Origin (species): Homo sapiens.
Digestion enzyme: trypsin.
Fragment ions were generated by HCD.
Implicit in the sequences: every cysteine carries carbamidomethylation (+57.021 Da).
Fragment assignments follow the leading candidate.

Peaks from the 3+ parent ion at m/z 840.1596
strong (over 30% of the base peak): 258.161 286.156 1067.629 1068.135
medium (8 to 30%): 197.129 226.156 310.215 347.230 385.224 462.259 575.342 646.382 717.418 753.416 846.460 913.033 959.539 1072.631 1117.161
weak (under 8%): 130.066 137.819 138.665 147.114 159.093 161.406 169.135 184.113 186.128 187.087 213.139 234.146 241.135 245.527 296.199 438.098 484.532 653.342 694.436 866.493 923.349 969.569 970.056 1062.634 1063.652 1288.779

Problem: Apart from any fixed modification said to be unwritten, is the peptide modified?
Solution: No, nothing to report.

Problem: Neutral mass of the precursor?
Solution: A neutral mass of 2517.457 Da follows from (m/z − 1.00728) × 3.

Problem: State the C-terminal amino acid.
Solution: Lysine, written K.

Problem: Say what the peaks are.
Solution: 147.114 = y1, 234.146 = y2, 347.230 = y3, 462.259 = y4, 575.342 = y5, 646.382 = y6, 717.418 = y7, 846.460 = y8, 959.539 = y9, 1072.631 = y10, 913.033 = y17²⁺, 969.569 = y18²⁺, 1067.629 = y20²⁺, 1117.161 = y21²⁺, 286.156 = b2, 385.224 = b3, 694.436 = b6, 258.161 = a2, 169.135 = internal-VP-CO, 197.129 = internal-VP, 226.156 = internal-PK, 296.199 = internal-VVP, 310.215 = internal-PVL, 159.093 = imm. W, 1068.135 = y20²⁺ M+1

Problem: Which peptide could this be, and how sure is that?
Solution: WVVPVLPKGELEVLLEAAIDLSK
ID confidence: 0.99
Other possibilities: none

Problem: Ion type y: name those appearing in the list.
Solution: y1, y2, y3, y4, y5, y6, y7, y8, y9, y10, y17, y18, y20 and y21.

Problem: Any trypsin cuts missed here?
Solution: It contains 1, located after K8.

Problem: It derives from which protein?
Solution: Ubiquitin carboxyl-terminal hydrolase 9X (USP9X, Q93008), residues 84 to 106.